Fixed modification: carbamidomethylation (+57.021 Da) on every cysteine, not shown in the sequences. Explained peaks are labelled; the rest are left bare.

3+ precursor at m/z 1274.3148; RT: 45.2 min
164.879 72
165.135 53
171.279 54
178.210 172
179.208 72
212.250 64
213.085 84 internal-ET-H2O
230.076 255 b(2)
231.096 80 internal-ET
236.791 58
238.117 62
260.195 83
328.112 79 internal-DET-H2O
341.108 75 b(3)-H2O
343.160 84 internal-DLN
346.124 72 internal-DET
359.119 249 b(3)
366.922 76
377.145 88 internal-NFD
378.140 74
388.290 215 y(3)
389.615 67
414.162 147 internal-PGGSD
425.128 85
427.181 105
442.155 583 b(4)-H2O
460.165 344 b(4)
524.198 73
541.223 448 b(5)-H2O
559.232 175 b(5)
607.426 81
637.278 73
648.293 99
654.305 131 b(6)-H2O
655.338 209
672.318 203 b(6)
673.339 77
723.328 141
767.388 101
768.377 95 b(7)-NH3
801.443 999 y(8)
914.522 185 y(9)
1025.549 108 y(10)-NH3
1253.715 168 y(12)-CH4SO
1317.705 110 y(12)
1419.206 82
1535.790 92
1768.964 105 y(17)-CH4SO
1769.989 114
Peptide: NDETVLLSLTGNFDLNEISVLTDKM(+15.99)QLPGGSDLKK
Probability: 0.90
Lower-ranked matches: nothing close
Modifications: oxidation on M25 | Precursor mass error: -5.9 ppm | Bond coverage: 9 of 34 | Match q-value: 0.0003 | Neutral mass: 3819.923 Da | Residues the ladder does not order: N1-D2, L7-D23, K24-Q26, P28-D32, L33-K35

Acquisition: Taxon: Flavobacterium johnsoniae UW101. For digestion, trypsin was used. Spectra were acquired on Orbitrap Fusion Lumos.